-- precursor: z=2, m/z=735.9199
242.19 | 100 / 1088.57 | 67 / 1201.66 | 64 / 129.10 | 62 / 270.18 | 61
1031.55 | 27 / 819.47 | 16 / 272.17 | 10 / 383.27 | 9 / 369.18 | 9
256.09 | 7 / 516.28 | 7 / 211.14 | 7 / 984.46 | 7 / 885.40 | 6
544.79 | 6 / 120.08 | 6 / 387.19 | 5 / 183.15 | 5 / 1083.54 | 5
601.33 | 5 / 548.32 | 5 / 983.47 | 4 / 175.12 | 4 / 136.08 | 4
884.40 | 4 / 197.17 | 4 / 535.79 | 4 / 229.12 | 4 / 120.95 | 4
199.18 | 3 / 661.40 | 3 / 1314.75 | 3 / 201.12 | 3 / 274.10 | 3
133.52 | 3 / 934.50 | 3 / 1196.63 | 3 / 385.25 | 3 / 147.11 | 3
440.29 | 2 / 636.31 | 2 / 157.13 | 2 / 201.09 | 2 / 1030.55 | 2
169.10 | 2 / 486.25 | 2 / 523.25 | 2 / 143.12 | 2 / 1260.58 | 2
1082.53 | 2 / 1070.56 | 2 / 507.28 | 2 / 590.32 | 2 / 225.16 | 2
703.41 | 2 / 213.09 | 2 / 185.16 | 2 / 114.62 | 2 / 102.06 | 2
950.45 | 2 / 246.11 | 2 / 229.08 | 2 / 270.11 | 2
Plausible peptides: {"(cam)-VIIGPDGTIYLPR": "70%"}
Measured neutral mass: 1469.825 Da
Peak labels:
- a2, 242.19
- y10, 1088.57
- y11, 1201.66
- a1, 129.10
- b2, 270.18
- y9, 1031.55
- y7, 819.47
- y2, 272.17
- b3, 383.27
- int. DGT-18, 256.09
- y9^2, 516.28
- int. LP, 211.14
- y10^2, 544.79
- int. DGTI, 387.19
- int. LP-28, 183.15
- y11^2, 601.33
- y4, 548.32
- y1, 175.12
- immonium Y, 136.08
- y10-18^2, 535.79
- y5, 661.40
- y12, 1314.75
- int. DGT, 274.10
- y8, 934.50
- y3, 385.25
- y10-18, 1070.56
- y9-18^2, 507.28
- int. PD, 213.09
- int. GPD, 270.11

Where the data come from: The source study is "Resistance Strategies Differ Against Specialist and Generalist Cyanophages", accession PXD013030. Sample conditions: organism: Synechococcus; treatment: cyanophage infection. Digestion of the proteins employed trypsin. These are HCD spectra acquired on Q Exactive.